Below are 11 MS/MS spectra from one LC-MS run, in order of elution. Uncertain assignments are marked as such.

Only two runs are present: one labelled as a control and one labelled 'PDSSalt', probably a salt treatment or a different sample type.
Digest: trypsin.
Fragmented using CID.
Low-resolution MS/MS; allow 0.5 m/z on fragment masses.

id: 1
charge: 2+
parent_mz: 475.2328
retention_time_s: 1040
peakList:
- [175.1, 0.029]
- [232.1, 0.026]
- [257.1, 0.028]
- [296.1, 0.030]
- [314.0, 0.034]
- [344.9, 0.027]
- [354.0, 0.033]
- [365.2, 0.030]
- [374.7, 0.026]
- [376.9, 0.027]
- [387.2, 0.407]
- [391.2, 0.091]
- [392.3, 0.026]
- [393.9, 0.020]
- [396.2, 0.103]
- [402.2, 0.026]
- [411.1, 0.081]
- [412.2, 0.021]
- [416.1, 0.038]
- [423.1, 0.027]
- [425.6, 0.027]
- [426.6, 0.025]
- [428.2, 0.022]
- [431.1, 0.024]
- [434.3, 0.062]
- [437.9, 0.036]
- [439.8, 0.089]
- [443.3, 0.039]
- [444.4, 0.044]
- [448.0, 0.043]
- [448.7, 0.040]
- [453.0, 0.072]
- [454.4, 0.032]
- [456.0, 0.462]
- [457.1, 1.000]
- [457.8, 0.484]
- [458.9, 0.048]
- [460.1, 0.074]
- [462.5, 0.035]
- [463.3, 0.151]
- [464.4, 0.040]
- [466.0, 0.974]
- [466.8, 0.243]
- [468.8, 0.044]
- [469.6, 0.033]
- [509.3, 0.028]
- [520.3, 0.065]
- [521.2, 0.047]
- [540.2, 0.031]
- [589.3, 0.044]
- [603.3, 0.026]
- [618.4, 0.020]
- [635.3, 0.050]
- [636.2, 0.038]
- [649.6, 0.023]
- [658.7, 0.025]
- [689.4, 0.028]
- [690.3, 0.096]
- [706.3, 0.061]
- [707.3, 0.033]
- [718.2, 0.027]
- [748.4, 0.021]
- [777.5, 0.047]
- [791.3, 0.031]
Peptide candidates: {"ASTTEDIGR": "strong, 95%"}
Chemical formula: C37H64N12O17 | Theoretical neutral mass: 948.4512 Da | Bond coverage: 6 of 8 | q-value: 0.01 | Observed mass: 948.451 Da
Peak labels: 466.0 = p-H2O++, 387.2 = y7-H2O++, 396.2 = y7++, 690.3 = y6, 439.8 = y8++, 589.3 = y5, 443.3 = y4-NH3, 791.3 = y7, 175.1 = y1, 718.2 = b7

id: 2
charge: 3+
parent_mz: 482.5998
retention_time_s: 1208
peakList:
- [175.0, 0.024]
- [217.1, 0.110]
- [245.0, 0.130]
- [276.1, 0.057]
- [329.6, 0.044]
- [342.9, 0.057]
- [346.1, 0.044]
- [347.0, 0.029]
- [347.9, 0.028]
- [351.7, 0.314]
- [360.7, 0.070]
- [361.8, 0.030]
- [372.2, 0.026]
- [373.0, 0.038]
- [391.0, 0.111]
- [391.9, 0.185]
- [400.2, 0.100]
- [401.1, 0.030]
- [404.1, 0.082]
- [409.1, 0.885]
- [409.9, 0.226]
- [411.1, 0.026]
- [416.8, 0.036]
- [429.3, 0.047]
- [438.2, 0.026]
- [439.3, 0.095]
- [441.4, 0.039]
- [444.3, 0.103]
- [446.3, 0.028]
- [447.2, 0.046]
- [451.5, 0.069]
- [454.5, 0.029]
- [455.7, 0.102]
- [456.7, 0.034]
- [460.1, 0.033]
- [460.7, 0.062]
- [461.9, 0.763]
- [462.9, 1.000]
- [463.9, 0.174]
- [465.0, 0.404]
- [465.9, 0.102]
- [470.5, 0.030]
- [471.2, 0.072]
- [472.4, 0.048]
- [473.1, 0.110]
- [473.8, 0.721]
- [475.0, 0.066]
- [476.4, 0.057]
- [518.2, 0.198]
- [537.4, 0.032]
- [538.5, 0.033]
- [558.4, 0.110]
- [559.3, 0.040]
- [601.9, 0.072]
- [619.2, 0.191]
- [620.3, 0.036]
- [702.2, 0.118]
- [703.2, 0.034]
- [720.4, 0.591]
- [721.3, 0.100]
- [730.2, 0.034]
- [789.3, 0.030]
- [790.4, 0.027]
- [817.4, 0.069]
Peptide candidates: {"DKEVTESVSVKPK": "moderate, 65%"}
Observed mass: 1444.778 Da
Peak labels: 351.7 = b6++, 702.2 = b6, 558.4 = y5, 471.2 = y4, 559.3 = y5 M+1, 703.2 = b6 M+1, 537.4 = y10++, 789.3 = b7, 372.2 = y3

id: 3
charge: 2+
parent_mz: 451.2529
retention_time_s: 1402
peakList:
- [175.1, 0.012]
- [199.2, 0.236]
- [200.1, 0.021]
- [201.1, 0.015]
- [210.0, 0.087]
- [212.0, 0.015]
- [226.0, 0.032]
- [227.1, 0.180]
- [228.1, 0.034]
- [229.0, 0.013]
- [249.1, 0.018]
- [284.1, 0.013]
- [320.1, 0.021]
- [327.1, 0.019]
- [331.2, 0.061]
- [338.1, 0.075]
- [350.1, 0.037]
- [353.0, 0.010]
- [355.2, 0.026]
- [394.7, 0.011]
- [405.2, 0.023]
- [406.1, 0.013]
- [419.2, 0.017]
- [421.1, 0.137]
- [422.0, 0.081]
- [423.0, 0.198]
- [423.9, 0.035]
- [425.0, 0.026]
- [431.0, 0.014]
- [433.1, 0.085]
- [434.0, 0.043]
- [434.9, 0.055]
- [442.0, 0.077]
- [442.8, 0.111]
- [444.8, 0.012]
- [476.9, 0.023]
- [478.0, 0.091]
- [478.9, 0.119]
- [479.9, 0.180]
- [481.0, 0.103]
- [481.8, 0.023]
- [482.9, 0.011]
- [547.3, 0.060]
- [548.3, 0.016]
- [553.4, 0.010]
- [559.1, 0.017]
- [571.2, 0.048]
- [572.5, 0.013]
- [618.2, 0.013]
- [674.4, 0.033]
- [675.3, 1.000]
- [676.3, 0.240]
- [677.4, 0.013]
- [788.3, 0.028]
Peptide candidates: {"LIGATDPSK": "moderate, 80%"}
Observed mass: 900.491 Da
Peak labels: 675.3 = y7, 676.3 = y7 M+1, 199.2 = a2, 227.1 = b2, 331.2 = y3, 547.3 = y5, 571.2 = b6, 788.3 = y8, 355.2 = b4, 548.3 = y5 M+1

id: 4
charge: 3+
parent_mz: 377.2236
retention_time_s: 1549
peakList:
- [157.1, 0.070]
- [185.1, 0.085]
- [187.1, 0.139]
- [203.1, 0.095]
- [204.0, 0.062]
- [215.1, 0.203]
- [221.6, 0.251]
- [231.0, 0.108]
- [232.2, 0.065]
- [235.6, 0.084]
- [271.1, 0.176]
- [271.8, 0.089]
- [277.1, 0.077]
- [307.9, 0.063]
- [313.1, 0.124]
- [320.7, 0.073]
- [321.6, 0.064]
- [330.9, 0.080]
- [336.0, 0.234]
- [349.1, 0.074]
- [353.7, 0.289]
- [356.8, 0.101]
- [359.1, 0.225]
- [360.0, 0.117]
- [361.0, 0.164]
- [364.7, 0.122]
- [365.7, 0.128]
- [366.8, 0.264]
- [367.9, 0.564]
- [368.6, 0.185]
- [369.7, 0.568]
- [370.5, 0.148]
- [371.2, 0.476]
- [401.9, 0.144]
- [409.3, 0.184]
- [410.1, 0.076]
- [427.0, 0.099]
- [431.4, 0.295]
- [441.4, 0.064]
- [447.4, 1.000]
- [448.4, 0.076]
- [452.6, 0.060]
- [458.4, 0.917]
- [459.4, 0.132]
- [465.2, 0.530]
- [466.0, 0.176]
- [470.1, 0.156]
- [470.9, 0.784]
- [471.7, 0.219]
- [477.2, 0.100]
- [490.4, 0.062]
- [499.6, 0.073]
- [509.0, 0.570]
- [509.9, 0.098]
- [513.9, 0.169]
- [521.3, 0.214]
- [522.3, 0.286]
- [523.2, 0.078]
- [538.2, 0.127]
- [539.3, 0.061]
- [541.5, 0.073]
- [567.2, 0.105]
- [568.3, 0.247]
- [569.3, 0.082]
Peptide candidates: unidentified
Observed mass: 1128.649 Da

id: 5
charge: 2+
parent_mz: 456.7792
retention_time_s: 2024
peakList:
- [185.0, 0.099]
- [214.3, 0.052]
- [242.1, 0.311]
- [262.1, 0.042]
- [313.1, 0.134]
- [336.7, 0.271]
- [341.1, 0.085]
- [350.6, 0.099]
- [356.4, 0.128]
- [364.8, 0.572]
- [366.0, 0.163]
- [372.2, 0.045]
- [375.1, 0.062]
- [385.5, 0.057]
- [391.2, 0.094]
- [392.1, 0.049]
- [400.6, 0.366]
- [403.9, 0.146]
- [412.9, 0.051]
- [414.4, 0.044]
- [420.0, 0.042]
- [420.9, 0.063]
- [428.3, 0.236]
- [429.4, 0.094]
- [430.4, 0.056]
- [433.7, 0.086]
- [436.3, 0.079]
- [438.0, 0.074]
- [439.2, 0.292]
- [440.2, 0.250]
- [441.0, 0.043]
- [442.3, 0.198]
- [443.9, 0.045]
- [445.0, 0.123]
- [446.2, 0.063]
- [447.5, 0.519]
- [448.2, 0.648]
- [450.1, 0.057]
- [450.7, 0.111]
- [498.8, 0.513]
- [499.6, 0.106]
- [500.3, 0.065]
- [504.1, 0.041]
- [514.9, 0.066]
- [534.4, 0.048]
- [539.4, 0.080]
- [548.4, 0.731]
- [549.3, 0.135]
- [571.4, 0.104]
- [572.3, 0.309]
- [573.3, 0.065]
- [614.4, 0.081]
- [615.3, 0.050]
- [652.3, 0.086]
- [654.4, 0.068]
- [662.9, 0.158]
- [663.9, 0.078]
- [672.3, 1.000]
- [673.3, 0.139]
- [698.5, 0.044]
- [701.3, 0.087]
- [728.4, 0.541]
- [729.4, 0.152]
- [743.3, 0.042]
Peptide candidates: {"LAGVGTPIGK": "moderate, 65%"}
Observed mass: 911.544 Da
Peak labels: 364.8 = y8++, 728.4 = y8, 447.5 = p-H2O++, 400.6 = y9++, 242.1 = b3, 572.3 = y6, 729.4 = y8 M+1, 313.1 = a4, 185.0 = b2, 341.1 = b4, 654.4 = y7-NH3, 573.3 = y6 M+1, 414.4 = y4

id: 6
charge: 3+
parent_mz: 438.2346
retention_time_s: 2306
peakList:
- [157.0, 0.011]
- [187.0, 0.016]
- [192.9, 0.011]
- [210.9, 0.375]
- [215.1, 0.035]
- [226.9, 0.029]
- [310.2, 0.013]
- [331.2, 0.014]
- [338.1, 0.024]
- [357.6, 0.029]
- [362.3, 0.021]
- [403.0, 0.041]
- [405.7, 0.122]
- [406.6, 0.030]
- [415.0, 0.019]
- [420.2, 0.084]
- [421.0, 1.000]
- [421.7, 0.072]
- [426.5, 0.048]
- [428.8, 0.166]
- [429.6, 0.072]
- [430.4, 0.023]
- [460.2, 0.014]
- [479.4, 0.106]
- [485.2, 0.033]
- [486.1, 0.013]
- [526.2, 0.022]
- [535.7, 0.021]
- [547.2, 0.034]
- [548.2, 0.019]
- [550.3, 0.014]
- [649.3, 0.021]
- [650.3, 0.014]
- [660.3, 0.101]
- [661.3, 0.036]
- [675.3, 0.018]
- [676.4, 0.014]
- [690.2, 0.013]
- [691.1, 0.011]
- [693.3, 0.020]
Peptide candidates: none found
Observed mass: 1311.682 Da

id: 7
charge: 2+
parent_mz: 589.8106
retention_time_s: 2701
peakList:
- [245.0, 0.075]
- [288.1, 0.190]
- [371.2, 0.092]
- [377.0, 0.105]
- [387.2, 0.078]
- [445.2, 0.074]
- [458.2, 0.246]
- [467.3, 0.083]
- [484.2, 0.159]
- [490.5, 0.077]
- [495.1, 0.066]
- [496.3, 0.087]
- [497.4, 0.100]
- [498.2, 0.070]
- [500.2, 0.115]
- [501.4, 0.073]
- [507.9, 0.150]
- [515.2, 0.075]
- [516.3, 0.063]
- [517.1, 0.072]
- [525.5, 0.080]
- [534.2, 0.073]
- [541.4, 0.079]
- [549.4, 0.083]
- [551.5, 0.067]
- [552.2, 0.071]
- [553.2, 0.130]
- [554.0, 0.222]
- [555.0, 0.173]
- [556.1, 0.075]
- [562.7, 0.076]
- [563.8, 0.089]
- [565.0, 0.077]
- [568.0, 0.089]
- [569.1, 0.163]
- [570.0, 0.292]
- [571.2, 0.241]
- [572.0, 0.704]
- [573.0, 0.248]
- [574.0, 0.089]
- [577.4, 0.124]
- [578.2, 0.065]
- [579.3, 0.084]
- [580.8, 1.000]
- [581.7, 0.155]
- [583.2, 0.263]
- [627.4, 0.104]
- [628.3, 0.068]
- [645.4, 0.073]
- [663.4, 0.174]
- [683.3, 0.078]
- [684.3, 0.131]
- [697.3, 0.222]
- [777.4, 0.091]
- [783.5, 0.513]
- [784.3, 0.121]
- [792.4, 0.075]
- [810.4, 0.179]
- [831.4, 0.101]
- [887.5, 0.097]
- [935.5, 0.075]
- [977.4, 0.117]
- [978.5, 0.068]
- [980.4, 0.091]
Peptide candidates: {"GADGTNYIVLR": "strong, 90%"}
Chemical formula: C51H83N15O17 | Theoretical neutral mass: 1177.6091 Da | Bond coverage: 6 of 10 | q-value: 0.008 | Observed mass: 1177.607 Da
Peak labels: 580.8 = p-H2O++, 288.1 = y2, 663.4 = y5, 500.2 = y4, 777.4 = y6, 387.2 = y3, 935.5 = y8, 792.4 = b8, 645.4 = y5-H2O

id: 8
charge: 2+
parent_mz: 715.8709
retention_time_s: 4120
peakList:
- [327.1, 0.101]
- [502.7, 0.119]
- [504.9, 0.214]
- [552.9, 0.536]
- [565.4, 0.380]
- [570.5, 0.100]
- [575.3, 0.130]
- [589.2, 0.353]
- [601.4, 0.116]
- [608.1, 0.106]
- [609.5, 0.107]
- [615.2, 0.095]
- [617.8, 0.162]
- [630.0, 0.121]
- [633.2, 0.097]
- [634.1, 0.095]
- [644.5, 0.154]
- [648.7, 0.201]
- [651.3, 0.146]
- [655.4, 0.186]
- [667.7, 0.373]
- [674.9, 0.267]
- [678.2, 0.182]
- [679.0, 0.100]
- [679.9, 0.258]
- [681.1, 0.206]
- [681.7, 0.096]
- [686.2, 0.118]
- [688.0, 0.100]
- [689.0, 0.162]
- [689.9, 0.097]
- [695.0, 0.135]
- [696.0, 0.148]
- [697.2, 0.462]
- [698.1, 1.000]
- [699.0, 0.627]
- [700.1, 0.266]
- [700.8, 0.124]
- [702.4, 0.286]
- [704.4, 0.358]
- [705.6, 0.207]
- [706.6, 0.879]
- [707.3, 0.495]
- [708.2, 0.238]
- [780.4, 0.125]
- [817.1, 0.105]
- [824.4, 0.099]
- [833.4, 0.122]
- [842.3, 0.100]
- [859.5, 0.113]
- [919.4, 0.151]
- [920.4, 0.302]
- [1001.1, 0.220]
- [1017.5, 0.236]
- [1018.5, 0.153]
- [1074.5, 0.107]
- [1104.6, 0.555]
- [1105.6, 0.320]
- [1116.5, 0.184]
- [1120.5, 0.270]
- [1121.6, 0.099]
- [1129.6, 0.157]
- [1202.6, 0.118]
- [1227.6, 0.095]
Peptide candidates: {"FYSLSMLGTLNGK": "moderate, 80%"}
Observed mass: 1429.727 Da
Peak labels: 706.6 = p-H2O++, 589.2 = y6, 920.4 = y9, 702.4 = y7, 1120.5 = y11, 833.4 = y8, 842.3 = b7, 1121.6 = y11 M+1, 824.4 = b7-H2O, 1227.6 = b11

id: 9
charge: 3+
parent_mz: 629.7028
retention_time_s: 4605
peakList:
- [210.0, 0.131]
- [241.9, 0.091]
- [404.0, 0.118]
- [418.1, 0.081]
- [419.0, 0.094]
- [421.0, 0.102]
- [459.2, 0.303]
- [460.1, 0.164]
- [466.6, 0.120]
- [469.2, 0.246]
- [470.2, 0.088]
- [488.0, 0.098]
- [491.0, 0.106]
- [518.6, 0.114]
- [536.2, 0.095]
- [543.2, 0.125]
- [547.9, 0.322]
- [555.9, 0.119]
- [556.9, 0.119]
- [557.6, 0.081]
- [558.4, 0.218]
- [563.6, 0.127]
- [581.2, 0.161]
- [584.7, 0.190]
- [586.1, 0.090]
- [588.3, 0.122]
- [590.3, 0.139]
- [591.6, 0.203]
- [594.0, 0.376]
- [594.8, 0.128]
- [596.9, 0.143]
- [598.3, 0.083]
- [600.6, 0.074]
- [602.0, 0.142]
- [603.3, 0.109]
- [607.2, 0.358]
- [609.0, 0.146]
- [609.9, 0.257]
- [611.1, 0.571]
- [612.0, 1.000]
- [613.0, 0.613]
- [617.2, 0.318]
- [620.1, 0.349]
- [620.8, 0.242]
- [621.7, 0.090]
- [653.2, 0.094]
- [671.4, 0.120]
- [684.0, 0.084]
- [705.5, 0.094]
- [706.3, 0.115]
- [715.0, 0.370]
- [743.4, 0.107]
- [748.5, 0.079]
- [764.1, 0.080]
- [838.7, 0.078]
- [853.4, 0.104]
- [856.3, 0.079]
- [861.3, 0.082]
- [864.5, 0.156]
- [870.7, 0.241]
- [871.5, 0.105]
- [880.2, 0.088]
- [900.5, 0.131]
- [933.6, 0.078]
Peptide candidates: {"KVQIPTSSLDFLVGALAK": "strong, 95%"}
Chemical formula: C87H147N21O25 | Theoretical neutral mass: 1886.0877 Da | Bond coverage: 7 of 17 | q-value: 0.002 | Observed mass: 1886.087 Da
Peak labels: 611.1 = y12++, 715.0 = b13++, 459.2 = y5, 469.2 = b4, 558.4 = y6 or y11-H2O++, 609.0 = b11++, 671.4 = y7, 743.4 = b14++, 470.2 = b4 M+1, 880.2 = y17++, 933.6 = y9

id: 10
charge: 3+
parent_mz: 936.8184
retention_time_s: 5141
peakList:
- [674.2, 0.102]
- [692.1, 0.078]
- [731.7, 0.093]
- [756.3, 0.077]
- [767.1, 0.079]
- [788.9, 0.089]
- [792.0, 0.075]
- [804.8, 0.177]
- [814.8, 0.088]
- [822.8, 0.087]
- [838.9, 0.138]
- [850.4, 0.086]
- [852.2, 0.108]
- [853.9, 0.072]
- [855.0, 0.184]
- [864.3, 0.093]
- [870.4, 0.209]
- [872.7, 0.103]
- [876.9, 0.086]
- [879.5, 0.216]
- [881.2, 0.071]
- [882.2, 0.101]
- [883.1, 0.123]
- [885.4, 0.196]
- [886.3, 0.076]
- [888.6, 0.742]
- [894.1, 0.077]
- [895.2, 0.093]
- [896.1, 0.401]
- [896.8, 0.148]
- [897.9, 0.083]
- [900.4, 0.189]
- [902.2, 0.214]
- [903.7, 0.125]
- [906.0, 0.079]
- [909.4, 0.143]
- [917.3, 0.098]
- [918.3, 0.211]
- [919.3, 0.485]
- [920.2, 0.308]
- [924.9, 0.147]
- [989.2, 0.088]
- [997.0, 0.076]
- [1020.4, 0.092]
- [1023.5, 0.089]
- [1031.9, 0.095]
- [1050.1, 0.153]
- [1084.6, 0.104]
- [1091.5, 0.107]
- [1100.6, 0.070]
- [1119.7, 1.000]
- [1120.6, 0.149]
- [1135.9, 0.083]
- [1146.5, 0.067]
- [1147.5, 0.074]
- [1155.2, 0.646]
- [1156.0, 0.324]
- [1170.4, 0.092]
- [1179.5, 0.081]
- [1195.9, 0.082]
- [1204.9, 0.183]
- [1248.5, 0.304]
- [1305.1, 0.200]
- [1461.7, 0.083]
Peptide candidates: {"SLLSVAPLNDILHEGSAANDAVETMIK": "moderate, 70%"}
Observed mass: 2807.433 Da
Peak labels: 1119.7 = y21++, 1155.2 = y22++, 1248.5 = y24++, 870.4 = y25+++, 1305.1 = y25++, 900.4 = y17++, 1204.9 = y23++, 1091.5 = y10, 895.2 = b18++, 1020.4 = y9

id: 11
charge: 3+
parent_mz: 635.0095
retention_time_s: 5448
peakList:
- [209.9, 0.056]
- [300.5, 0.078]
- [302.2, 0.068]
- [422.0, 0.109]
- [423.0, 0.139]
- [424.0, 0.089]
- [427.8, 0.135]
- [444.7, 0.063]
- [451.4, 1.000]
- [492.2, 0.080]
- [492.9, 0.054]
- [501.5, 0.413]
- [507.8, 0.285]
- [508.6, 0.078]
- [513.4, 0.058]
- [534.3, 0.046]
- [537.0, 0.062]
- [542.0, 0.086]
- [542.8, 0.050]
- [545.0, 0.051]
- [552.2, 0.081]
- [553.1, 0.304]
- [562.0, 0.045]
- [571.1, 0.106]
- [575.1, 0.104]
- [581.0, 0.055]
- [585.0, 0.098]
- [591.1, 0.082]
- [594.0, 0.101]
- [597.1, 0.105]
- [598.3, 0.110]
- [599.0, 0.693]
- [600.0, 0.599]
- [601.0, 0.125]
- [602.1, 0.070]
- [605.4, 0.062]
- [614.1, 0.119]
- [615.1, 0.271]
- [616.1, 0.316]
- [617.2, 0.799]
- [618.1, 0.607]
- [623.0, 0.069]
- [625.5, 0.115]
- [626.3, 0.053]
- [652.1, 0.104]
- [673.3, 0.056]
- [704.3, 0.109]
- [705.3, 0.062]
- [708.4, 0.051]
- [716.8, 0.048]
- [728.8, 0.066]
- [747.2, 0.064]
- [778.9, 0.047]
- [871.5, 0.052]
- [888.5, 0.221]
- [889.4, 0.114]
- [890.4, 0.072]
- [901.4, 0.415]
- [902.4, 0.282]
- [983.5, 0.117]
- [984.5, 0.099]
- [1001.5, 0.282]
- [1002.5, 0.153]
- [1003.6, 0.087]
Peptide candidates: {"AGTVDLFAILPGFPDNVR via the M+1 peak": "strong, 90%"}
Chemical formula: C88H136N22O25 | Theoretical neutral mass: 1901.0047 Da | Bond coverage: 6 of 17 | Observed mass: 1902.007 Da (M+1 peak)
Peak labels: 451.4 = y8++, 901.4 = y8, 501.5 = b10++, 507.8 = y9++, 1001.5 = b10, 902.4 = y8 M+1, 888.5 = b9, 1002.5 = b10 M+1, 983.5 = b10-H2O, 889.4 = b9 M+1, 704.3 = b7, 652.1 = b13++, 747.2 = y6, 444.7 = b9++, 705.3 = b7 M+1, 673.3 = y12++